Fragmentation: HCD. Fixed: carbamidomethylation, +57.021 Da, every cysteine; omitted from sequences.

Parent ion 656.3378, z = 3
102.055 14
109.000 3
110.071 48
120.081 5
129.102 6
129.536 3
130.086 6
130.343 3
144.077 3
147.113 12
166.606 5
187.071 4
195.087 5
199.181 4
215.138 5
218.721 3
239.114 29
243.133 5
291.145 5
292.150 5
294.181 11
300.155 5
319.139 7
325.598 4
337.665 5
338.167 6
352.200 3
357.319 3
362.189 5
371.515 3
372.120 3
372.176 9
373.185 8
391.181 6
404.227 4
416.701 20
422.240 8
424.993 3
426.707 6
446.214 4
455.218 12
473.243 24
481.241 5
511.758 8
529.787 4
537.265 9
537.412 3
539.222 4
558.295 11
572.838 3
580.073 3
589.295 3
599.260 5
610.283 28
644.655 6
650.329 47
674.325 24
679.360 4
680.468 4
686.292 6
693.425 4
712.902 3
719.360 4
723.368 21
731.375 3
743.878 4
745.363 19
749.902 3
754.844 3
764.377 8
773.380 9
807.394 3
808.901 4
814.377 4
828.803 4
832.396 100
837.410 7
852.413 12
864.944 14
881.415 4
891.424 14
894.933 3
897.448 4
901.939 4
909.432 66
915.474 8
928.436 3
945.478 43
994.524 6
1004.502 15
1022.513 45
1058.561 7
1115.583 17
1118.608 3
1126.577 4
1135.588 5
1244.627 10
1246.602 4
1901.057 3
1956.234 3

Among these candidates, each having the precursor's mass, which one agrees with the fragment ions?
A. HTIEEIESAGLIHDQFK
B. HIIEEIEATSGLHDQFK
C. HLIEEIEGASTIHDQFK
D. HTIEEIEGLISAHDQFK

HTIEEIEGLISAHDQFK (D). b and y ion matches: 23 for A, 9 for B, 9 for C and 36 for D.

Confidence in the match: 0.99
Fragment ions: 832.396 y7 | 909.432 b8 | 110.071 H immonium | 650.329 precursor-H2O+++ | 1022.513 b9 | 945.478 y8 | 239.114 b2 | 610.283 b5 | 674.325 y5 | 473.243 y8++ | 723.368 b6 | 416.701 y7++ | 745.363 y6 | 1115.583 y10 | 1004.502 b9-H2O | 102.055 E immonium | 864.944 y15++ | 891.424 b8-H2O | 852.413 b7 | 455.218 b8++ | 147.113 y1 | 558.295 y10++ | 294.181 y2 | 1244.627 y11 | 537.265 y4 | 372.176 internal IEE | 773.380 b14++ | 764.377 b14-H2O++ | 511.758 b9++ | 373.185 y6++ | 422.240 y3 | 915.474 y16++ | 837.410 b15++ | 1058.561 y9 | 129.102 y1-H2O | 994.524 a9 | 426.707 b7++ | 130.086 y1-NH3 | 300.155 internal IEG | 120.081 F immonium | 1135.588 b10 | 215.138 internal TI | 243.133 internal IE | 362.189 b6++ | 481.241 b4 | 337.665 y5++ | 901.939 b16-H2O++ | 679.360 y12++ | 187.071 internal EG | 814.377 y7-H2O | 529.787 y9++ | 743.878 y13++ | 446.214 b8-H2O++ | 404.227 y3-H2O | 352.200 b3